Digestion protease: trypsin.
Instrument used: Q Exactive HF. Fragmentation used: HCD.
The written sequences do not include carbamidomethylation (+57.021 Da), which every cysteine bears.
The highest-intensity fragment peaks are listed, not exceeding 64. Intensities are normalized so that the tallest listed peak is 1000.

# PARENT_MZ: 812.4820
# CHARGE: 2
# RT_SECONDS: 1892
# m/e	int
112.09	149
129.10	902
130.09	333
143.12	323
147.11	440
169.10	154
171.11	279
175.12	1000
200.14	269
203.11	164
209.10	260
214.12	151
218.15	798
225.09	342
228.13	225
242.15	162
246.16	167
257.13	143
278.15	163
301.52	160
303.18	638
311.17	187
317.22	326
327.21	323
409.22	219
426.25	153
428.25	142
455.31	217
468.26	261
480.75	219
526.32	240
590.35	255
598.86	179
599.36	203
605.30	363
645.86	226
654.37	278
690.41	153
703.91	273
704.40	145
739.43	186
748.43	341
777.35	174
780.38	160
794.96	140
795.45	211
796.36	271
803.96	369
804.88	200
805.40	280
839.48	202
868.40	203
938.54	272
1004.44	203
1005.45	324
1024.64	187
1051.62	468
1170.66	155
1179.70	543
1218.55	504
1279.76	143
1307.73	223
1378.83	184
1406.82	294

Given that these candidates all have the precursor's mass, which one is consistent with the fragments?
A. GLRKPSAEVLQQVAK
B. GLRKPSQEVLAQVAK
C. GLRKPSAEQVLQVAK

Option: A; peptide: GLRKPSAEVLQQVAK. Matched b and y ions per candidate: 17 for A, 13 for B and 14 for C.

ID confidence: 99%
Identified fragments:
m/z 112.09: immonium R-17
m/z 129.10: y(1)-18
m/z 130.09: y(1)-17
m/z 143.12: a(2)
m/z 147.11: y(1)
m/z 171.11: b(2)
m/z 200.14: y(2)-18
m/z 218.15: y(2)
m/z 228.13: int(QV)
m/z 242.15: int(LQ)
m/z 257.13: int(QQ)
m/z 317.22: y(3)
m/z 327.21: b(3)
m/z 428.25: y(4)-17
m/z 455.31: b(4)
m/z 526.32: b(10)^2
m/z 590.35: b(11)^2
m/z 645.86: b(12)-17^2
m/z 654.37: b(12)^2
m/z 703.91: b(13)^2
m/z 739.43: b(14)^2
m/z 803.96: p-17^2
m/z 839.48: b(8)
m/z 938.54: b(9)
m/z 1051.62: b(10)
m/z 1179.70: b(11)
m/z 1279.76: y(12)-18
m/z 1307.73: b(12)
m/z 1406.82: b(13)